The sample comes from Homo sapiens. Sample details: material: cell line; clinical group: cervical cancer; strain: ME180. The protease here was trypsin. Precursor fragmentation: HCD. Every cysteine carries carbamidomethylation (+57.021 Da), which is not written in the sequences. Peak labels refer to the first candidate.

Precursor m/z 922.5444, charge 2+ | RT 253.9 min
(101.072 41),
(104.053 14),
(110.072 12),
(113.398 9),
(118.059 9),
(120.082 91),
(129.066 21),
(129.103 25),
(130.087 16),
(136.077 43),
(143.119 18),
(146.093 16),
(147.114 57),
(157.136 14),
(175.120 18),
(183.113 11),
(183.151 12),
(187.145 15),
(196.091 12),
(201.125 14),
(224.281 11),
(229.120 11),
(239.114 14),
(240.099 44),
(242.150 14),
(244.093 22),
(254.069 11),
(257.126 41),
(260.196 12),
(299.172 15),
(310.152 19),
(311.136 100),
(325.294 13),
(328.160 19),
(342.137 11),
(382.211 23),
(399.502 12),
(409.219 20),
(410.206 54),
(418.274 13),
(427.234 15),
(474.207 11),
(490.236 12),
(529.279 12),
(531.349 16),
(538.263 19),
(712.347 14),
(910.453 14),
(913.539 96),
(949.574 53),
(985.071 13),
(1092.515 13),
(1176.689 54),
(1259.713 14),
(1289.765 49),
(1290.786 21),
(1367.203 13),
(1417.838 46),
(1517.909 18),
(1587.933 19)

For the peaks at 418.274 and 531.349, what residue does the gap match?
Gap 113.075: leucine or isoleucine (L/I), residue mass 113.084.

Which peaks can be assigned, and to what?
147.114 [y_1] | 260.196 [y_2] | 418.274 [y_4] | 531.349 [y_5] | 949.574 [y_9] | 1176.689 [y_11] | 1289.765 [y_12] | 1417.838 [y_13] | 1587.933 [y_15] | 257.126 [b_2] | 328.160 [b_3] | 427.234 [b_4] | 129.103 [y_1-H2O] | 130.087 [y_1-NH3] | 239.114 [b_2-H2O] | 240.099 [b_2-NH3] | 310.152 [b_3-H2O] | 311.136 [b_3-NH3] | 409.219 [b_4-H2O] | 410.206 [b_4-NH3] | 538.263 [b_5-NH3] | 101.072 [a_1] | 913.539 [parent-H2O++] | 183.113 [internal LS-H2O] | 201.125 [internal LS] | 242.150 [internal QL] | 299.172 [internal QAV] | 120.082 [immonium F]

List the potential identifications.
QQAVQLNIFTAVLSALK
Estimated probability: 0.99

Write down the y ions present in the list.
y1, y2, y4, y5, y9, y11, y12, y13 and y15.

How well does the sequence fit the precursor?
The m/z should be 922.5356 in theory, so the error is +9.5 ppm.